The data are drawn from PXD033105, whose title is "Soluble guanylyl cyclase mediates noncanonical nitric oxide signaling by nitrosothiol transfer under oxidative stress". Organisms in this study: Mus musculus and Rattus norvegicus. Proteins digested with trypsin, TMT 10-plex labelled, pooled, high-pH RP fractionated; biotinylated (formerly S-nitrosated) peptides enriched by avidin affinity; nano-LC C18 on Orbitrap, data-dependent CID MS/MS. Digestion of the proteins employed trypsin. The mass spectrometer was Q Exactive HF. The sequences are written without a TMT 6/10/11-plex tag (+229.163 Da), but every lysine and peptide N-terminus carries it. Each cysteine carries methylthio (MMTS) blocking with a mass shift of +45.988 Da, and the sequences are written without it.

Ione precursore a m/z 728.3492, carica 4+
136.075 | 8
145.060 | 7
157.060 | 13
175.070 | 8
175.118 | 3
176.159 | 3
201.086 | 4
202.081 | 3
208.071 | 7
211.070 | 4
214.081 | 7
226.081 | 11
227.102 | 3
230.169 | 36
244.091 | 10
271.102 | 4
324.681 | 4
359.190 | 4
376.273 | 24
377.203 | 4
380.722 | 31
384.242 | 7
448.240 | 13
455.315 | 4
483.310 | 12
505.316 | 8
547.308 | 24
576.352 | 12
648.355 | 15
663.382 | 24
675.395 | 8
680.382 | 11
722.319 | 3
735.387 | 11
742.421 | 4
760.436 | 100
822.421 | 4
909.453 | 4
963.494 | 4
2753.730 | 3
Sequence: M[Oxidation]AVTSSSGGSSGSSSSSSSSSIPSAEK
Confidence in the match: 0.90
Runners-up: none found
Modified residues: oxidation on M1
Elemental formula: C109[13C]8H198N30[15N]2O51S
Calculated monoisotopic mass: 2909.3813 Da
Error: -4.7 ppm
Intensity explained: 79%
Protein match: Myosin phosphatase Rho-interacting protein (Mprip, Q9ERE6)
Species: Rattus norvegicus
Neutral mass: 2909.368 Da
Matched peaks: 376.273 y1+, 505.316 y2+, 576.352 y3+, 663.382 y4+, 760.436 y5+, 380.722 y5++, 377.203 b1+, 448.240 b2+, 547.308 b3+, 648.355 b4+, 735.387 b5+, 822.421 b6+, 909.453 b7+, 742.421 y5-H2O+, 384.242 b2-CH4SO+, 483.310 b3-CH4SO+, 145.060 internal SG, 157.060 internal SS-H2O, 175.070 internal SS, 201.086 internal AE, 202.081 internal SGG, 359.190 internal AVTS, 230.169 whole tag